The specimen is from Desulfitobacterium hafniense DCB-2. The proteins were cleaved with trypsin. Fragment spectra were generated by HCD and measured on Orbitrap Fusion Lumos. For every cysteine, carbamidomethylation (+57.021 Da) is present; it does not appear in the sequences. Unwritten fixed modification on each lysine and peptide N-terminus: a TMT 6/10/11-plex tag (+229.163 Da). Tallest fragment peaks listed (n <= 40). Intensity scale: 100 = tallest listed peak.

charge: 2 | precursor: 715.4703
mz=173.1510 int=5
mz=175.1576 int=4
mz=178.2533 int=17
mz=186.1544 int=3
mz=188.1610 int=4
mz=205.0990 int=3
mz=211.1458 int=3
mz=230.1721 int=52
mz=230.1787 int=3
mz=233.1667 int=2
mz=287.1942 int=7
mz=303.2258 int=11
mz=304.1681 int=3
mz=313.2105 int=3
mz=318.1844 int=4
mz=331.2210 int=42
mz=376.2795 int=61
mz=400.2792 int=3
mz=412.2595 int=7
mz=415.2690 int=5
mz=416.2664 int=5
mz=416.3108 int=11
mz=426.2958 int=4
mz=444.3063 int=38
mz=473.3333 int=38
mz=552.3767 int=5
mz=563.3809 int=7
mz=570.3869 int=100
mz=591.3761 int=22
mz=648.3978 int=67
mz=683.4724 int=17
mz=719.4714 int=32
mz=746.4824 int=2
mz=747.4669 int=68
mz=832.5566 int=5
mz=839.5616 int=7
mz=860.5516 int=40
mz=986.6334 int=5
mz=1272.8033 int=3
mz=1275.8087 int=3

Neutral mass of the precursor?
From (m/z − 1.00728) × 2 we get 1428.926 Da.

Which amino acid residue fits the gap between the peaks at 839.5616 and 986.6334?
The gap equals 147.0718 and corresponds to phenylalanine (F), which has a residue mass of 147.0684.

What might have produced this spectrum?
TLFGVLPPK
Chance of being right: 99%

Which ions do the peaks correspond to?
y3 at 570.3869 | b5 at 747.4669 | b4 at 648.3978 | y1 at 376.2795 | whole tag at 230.1721 | b1 at 331.2210 | b6 at 860.5516 | b2 at 444.3063 | y2 at 473.3333 | a5 at 719.4714 | b3 at 591.3761 | y4 at 683.4724 | a1 at 303.2258 | a2 at 416.3108 | a3 at 563.3809 | y6 at 839.5616 | a6 at 832.5566 | y3-H2O at 552.3767 | y7 at 986.6334 | internal LFG at 318.1844 | b2-H2O at 426.2958 | internal LP at 211.1458 | internal FGV at 304.1681 | internal FG at 205.0990

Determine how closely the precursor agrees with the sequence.
Theory gives m/z 715.4628; the error is then +10.5 ppm.

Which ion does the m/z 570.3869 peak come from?
Peak at m/z 570.3869, assigned y3: the last 3 residues (PPK), charge 1+.

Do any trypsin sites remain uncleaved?
None were missed.

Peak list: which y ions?
y1, y2, y3, y4, y6 and y7.